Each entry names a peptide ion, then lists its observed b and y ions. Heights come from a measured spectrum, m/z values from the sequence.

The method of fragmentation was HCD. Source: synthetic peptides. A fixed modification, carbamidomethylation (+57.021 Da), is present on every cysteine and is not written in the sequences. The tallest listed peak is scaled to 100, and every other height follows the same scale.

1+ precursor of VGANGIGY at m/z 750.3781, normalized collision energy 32
mz=157.0972 int=32 b2
mz=182.0812 int=16 y1
mz=228.1343 int=38 b3
mz=239.1026 int=38 y2
mz=342.1772 int=68 b4
mz=352.1867 int=8 y3
mz=399.1987 int=100 b5
mz=409.2082 int=5 y4
mz=512.2827 int=43 b6
mz=569.3042 int=14 b7
mz=594.2882 int=8 y6
mz=651.3097 int=5 y7

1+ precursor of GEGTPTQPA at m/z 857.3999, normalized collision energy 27
mz=187.0713 int=2 b2
mz=187.1077 int=6 y2
mz=244.0928 int=1 b3
mz=315.1663 int=11 y3
mz=345.1405 int=10 b4
mz=442.1932 int=4 b5
mz=513.2667 int=100 y5
mz=543.2409 int=7 b6
mz=614.3144 int=5 y6
mz=671.2995 int=90 b7
mz=768.3522 int=2 b8

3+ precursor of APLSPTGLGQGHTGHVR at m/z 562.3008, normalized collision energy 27
mz=169.0972 int=21 b2
mz=175.1190 int=3 y1
mz=274.1874 int=1 y2
mz=282.1812 int=10 b3
mz=353.6908 int=1 y6++
mz=369.2133 int=16 b4
mz=468.2677 int=3 y4
mz=474.7415 int=3 y9++
mz=531.2836 int=2 y10++
mz=559.7943 int=8 y11++
mz=569.3154 int=5 y5
mz=610.3182 int=9 y12++
mz=658.8445 int=100 y13++
mz=702.3605 int=72 y14++
mz=706.3743 int=2 y6
mz=758.9026 int=36 y15++
mz=763.3958 int=4 y7
mz=807.4290 int=3 y16++
mz=891.4543 int=1 y8
mz=948.4758 int=4 y9

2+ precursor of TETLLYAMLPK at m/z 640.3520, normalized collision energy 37
mz=147.1128 int=15 y1
mz=231.0975 int=70 b2
mz=244.1656 int=100 y2
mz=280.1673 int=4 y5++
mz=332.1452 int=27 b3
mz=357.2496 int=19 y3
mz=445.2293 int=3 b4
mz=488.2901 int=9 y4
mz=559.3272 int=16 y5
mz=722.3906 int=28 y6
mz=835.4746 int=22 y7
mz=948.5587 int=7 y8
mz=1049.6063 int=10 y9

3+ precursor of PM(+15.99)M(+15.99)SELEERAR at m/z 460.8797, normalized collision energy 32
mz=175.1190 int=20 y1
mz=201.6322 int=17 y3++
mz=245.0954 int=39 b2
mz=246.1561 int=10 y2
mz=266.1535 int=93 y4++
mz=330.6748 int=5 y5++
mz=387.2169 int=46 y6++
mz=392.1308 int=5 b3
mz=402.2572 int=7 y3
mz=451.7382 int=24 y7++
mz=479.1629 int=5 b4
mz=495.2542 int=80 y8++
mz=531.2997 int=10 y4
mz=568.7719 int=100 y9++
mz=608.2054 int=7 b5
mz=642.2896 int=49 y10++
mz=660.3423 int=5 y5
mz=773.4265 int=5 y6

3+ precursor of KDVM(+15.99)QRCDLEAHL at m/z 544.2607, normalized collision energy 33
mz=132.1019 int=28 y1
mz=244.1292 int=18 b2
mz=269.1608 int=100 y2
mz=340.1979 int=38 y3
mz=343.1976 int=5 b3
mz=387.7000 int=2 b6++
mz=429.1947 int=5 y7++
mz=469.2405 int=11 y4
mz=490.2330 int=3 b4
mz=507.2453 int=8 y8++
mz=525.2288 int=34 b8++
mz=571.2746 int=11 y9++
mz=581.7708 int=18 b9++
mz=582.3246 int=13 y5
mz=644.7923 int=13 y10++
mz=646.2921 int=54 b10++
mz=681.8107 int=84 b11++
mz=694.3265 int=23 y11++
mz=697.3515 int=5 y6
mz=750.3401 int=8 b12++
mz=751.8400 int=69 y12++
mz=857.3822 int=8 y7
mz=1049.4503 int=3 b8

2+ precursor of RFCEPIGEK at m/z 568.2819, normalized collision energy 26
mz=147.1128 int=56 y1
mz=276.1554 int=11 y2
mz=333.1768 int=78 y3
mz=345.6550 int=10 b5++
mz=402.1971 int=3 b6++
mz=446.2609 int=5 y4
mz=543.3137 int=55 y5
mz=593.2501 int=82 b4
mz=690.3028 int=13 b5
mz=803.3868 int=92 b6
mz=832.3869 int=4 y7
mz=860.4083 int=49 b7
mz=979.4553 int=3 y8
mz=989.4509 int=100 b8

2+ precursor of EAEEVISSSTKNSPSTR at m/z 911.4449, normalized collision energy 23
mz=175.1190 int=12 y1
mz=459.1722 int=25 b4
mz=460.2514 int=25 y4
mz=547.2834 int=19 y5
mz=558.2406 int=50 b5
mz=632.8282 int=25 y12++
mz=661.3264 int=25 y6
mz=671.3246 int=25 b6
mz=682.3624 int=31 y13++
mz=746.8837 int=38 y14++
mz=758.3567 int=12 b7
mz=789.4213 int=12 y7
mz=811.4050 int=19 y15++
mz=846.9236 int=19 y16++
mz=890.4690 int=19 y8
mz=977.5010 int=31 y9
mz=1064.5331 int=44 y10
mz=1151.5651 int=100 y11
mz=1161.5634 int=12 b11
mz=1264.6492 int=75 y12
mz=1275.6063 int=12 b12
mz=1362.6383 int=19 b13
mz=1363.7175 int=12 y13

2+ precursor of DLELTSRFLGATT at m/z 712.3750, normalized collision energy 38
mz=120.0655 int=31 y1
mz=221.1132 int=49 y2
mz=229.1183 int=100 b2
mz=358.1609 int=62 b3
mz=408.2165 int=4 b7++
mz=471.2449 int=5 b4
mz=572.2926 int=4 b5
mz=765.4254 int=7 y7
mz=815.4258 int=27 b7
mz=852.4574 int=39 y8
mz=953.5051 int=68 y9
mz=962.4942 int=17 b8
mz=1066.5891 int=38 y10
mz=1075.5782 int=14 b9
mz=1132.5997 int=24 b10
mz=1195.6317 int=22 y11
mz=1203.6368 int=21 b11

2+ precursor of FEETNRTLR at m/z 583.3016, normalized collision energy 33
mz=175.1190 int=100 y1
mz=273.1795 int=7 y4++
mz=277.1183 int=60 b2
mz=288.2030 int=11 y2
mz=380.7249 int=44 y6++
mz=389.2507 int=21 y3
mz=406.1609 int=8 b3
mz=445.2462 int=92 y7++
mz=509.7674 int=10 y8++
mz=760.4424 int=7 y6
mz=777.3526 int=11 b6
mz=878.4003 int=10 b7
mz=991.4843 int=36 b8

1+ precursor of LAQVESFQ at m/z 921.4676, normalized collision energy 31
mz=147.0764 int=22 y1
mz=185.1284 int=15 b2
mz=294.1448 int=21 y2
mz=313.1870 int=100 b3
mz=381.1768 int=8 y3
mz=412.2554 int=20 b4
mz=510.2195 int=6 y4
mz=541.2980 int=9 b5
mz=609.2878 int=5 y5
mz=628.3301 int=13 b6

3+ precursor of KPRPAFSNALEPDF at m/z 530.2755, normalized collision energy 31
mz=166.0863 int=50 y1
mz=226.1550 int=2 b2
mz=281.1132 int=20 y2
mz=378.1660 int=83 y3
mz=382.2561 int=3 b3
mz=449.7483 int=18 b8++
mz=485.2669 int=100 b9++
mz=507.2086 int=1 y4
mz=541.8089 int=57 b10++
mz=606.3302 int=94 b11++
mz=654.8566 int=3 b12++
mz=697.4144 int=3 b6
mz=712.3701 int=12 b13++
mz=784.4464 int=1 b7
mz=898.4894 int=6 b8
mz=969.5265 int=19 b9
mz=1082.6106 int=7 b10
mz=1211.6531 int=4 b11

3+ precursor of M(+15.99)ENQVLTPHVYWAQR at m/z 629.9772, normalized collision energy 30
mz=175.1190 int=20 y1
mz=277.0853 int=38 b2
mz=303.1775 int=2 y2
mz=374.2146 int=11 y3
mz=391.1282 int=13 b3
mz=480.2459 int=69 y7++
mz=519.1868 int=19 b4
mz=528.7723 int=100 y8++
mz=533.7529 int=4 b9++
mz=560.2939 int=21 y4
mz=579.2961 int=47 y9++
mz=635.8382 int=29 y10++
mz=685.3724 int=36 y11++
mz=723.3573 int=75 y5
mz=749.4017 int=12 y12++
mz=806.4232 int=29 y13++
mz=822.4257 int=52 y6
mz=870.9445 int=4 y14++
mz=959.4846 int=17 y7
mz=1056.5374 int=70 y8
mz=1157.5851 int=16 y9
mz=1270.6691 int=13 y10